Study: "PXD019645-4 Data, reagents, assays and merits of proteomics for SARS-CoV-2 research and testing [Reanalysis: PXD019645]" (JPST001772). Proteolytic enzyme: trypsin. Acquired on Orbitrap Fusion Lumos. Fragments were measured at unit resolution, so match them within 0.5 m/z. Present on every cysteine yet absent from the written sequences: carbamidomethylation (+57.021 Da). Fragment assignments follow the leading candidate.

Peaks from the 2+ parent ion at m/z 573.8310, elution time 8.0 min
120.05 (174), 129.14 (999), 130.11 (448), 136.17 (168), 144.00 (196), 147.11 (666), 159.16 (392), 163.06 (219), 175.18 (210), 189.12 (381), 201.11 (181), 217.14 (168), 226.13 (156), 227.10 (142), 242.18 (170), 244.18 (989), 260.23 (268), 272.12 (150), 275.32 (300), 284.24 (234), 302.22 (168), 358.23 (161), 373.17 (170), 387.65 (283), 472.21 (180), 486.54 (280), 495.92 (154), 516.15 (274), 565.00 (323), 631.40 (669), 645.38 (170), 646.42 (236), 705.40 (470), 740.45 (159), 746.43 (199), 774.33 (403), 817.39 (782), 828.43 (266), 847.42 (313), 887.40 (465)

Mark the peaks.
y1-18	129.14
y1	147.11
b2-18	242.18
b2	260.23
y2	275.32
b3	373.17
y6(2+)	387.65
y4	516.15
precursor-18(2+)	565.00
b5	631.40
y5	645.38
y6	774.33
y7	887.40

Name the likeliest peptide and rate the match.
KMLEEIQKK
Estimated confidence: very high, 99%

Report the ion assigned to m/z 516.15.
m/z 516.15 is labelled y4, which refers to the last 4 residues (IQKK), charge 1+.

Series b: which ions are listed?
b2, b3 and b5.

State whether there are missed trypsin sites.
The number of missed sites is 2: after K1 and K8.

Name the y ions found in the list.
y1, y2, y4, y5, y6 and y7.